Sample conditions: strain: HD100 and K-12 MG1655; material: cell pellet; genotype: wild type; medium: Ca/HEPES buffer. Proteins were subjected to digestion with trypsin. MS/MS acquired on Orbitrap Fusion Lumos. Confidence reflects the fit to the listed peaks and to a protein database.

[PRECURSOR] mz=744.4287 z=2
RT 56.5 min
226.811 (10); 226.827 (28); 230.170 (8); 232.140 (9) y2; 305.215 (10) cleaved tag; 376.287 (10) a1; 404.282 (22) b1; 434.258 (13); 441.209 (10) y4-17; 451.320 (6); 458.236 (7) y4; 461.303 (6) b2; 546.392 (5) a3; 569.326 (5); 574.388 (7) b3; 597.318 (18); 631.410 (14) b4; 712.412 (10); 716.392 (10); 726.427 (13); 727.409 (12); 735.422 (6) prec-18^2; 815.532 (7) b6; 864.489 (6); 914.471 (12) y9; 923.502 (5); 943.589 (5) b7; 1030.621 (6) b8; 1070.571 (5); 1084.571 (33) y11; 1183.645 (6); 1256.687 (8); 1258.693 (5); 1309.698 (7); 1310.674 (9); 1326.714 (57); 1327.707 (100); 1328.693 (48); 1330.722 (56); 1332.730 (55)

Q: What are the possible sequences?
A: [TMTpro]-VGLGIAQSPEGR (99%)

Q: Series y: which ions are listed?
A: y2, y4, y9 and y11.

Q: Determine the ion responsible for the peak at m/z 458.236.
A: Identity of m/z 458.236: y4 - the last 4 residues (PEGR), charge 1+.

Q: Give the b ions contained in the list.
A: b1, b2, b3, b4, b6, b7 and b8.

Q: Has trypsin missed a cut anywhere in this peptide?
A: None were missed.